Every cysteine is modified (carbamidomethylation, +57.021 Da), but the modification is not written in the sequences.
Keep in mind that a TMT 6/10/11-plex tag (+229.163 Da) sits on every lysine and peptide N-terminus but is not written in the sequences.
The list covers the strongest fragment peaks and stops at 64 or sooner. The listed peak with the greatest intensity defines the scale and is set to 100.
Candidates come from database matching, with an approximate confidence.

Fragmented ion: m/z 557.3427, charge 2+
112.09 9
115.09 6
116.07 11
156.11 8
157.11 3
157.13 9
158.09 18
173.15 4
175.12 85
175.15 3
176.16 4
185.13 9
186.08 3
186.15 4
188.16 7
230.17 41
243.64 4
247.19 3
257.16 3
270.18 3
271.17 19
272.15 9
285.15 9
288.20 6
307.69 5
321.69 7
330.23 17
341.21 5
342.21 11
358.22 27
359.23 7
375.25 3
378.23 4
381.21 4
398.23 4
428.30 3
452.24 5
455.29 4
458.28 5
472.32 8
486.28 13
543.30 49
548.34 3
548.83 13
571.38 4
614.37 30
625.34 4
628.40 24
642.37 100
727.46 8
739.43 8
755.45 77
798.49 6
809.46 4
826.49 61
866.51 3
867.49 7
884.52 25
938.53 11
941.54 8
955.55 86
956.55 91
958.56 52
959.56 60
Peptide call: QQGVLALR (very high)
Monoisotopic mass: 1112.6869 Da
Share of listed intensity explained: 62%
Backbone bonds with an ion: 7 of 7
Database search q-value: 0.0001
Protein match: Methionine--tRNA ligase, cytoplasmic (Mars1, Q68FL6)
Observed mass: 1112.671 Da
Residues whose order the peaks leave open: none
Assigned peaks:
y1 +R: 175.12
y2 +L: 288.20
y3 +A: 359.23
y4 +L: 472.32
y5 +V: 571.38
y6 +G: 628.40
b1 +Q: 358.22
b2 +Q: 486.28
b3 +G: 543.30
b4 +V: 642.37
b5 +L: 755.45
b6 +A: 826.49
y1-H2O: 157.11
y1-NH3: 158.09
y2-NH3: 271.17
y3-NH3: 342.21
y4-NH3: 455.29
y7-NH3: 739.43
b4-NH3: 625.34
b6-NH3: 809.46
a1: 330.23
a2: 458.28
a4: 614.37
a5: 727.46
a6: 798.49
precursor-H2O++: 548.34
precursor-NH3++: 548.83
LA-CO internal: 157.13
LA internal: 185.13
QG internal: 186.08
GVL internal: 270.18
QGV internal: 285.15
GVLA internal: 341.21
QGVL internal: 398.23
immonium R-NH3: 112.09
intact tag: 230.17

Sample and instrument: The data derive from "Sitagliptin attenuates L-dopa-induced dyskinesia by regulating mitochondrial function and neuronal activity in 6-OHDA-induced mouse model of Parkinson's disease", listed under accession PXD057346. The specimen is from Mus musculus. Recorded for this sample: run type: fraction series; material: striatum; mixed conditions: vehicle + L-dopa and sitagliptin + L-dopa; fraction: fraction 01. Digestion: trypsin. Run on Orbitrap Exploris 240, fragmented with HCD.